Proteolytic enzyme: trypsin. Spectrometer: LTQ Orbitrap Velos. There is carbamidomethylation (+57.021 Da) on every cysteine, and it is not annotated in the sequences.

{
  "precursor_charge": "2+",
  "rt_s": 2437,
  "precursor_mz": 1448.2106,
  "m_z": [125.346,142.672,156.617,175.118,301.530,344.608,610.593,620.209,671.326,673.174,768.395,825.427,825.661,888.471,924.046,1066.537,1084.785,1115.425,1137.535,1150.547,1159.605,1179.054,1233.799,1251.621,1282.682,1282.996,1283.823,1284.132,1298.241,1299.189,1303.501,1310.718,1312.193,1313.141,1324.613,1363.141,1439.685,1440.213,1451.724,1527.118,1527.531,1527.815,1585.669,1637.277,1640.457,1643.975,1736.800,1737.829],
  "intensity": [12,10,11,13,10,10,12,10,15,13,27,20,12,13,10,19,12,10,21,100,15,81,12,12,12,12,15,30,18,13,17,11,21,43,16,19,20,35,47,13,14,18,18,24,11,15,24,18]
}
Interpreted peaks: 175.118 y1 | 768.395 y8 | 825.427 y9 | 1066.537 y12 | 1451.724 y16 | 1736.800 y19 | 1150.547 y26²⁺ | 1179.054 y27²⁺ | 1284.132 y29²⁺ | 1363.141 y31²⁺ | 1159.605 b14 | 1439.685 prec-NH3²⁺
Assignment: GLTGPIGPP(+15.99)GPAGAP(+15.99)GDKGEAGPSGPP(+15.99)GPTGAR
Est. probability: 0.30
Precursor neutral mass: 2894.407 Da